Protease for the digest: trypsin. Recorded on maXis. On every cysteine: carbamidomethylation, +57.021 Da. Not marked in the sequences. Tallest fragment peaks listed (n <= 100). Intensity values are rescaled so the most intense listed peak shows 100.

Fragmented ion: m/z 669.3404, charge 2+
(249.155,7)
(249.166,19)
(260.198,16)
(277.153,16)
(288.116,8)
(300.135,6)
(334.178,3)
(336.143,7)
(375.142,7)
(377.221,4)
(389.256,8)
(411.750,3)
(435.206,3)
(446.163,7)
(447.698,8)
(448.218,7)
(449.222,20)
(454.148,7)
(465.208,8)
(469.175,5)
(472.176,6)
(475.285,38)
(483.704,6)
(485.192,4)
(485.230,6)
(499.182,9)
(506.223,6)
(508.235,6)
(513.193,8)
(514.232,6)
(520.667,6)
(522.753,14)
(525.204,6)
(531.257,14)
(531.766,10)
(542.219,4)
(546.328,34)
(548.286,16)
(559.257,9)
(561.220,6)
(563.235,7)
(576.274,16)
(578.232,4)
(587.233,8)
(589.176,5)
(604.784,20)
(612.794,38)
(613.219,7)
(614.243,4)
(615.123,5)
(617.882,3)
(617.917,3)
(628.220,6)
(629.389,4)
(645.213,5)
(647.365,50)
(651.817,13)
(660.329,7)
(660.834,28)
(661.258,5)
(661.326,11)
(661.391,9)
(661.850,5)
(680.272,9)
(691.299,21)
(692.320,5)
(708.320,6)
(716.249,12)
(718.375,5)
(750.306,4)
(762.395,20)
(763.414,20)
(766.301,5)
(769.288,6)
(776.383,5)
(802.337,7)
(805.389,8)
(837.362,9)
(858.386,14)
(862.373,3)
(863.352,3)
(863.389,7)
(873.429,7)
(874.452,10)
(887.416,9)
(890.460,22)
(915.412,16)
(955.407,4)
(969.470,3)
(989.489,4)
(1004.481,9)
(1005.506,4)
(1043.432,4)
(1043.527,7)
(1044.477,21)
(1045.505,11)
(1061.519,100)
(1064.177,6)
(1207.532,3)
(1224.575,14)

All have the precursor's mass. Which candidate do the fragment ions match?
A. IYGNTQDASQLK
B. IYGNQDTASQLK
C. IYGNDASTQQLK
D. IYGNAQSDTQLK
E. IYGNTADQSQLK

Answer: B
Matched b and y ions per candidate: 13 for A, 17 for B, 11 for C, 10 for D and 13 for E.

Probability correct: 99%
Explained peaks:
y(10) 1061.519
y(6) 647.365
y(11)++ 612.794
y(4) 475.285
y(5) 546.328
p-NH3++ 660.834
y(8) 890.460
b(6) 691.299
y(10)-NH3 1044.477
y(7) 762.395
b(2) 277.153
b(5) 576.274
y(2) 260.198
y(10)++ 531.257
y(11) 1224.575
y(10)-NH3++ 522.753
b(5)-NH3 559.257
y(9) 1004.481
internal DTA 288.116
a(2) 249.155
b(8) 863.389
y(10)-H2O 1043.527
b(4) 448.218
p-H2O++ 660.329
y(8)-NH3 873.429
y(11)-NH3 1207.532
b(3) 334.178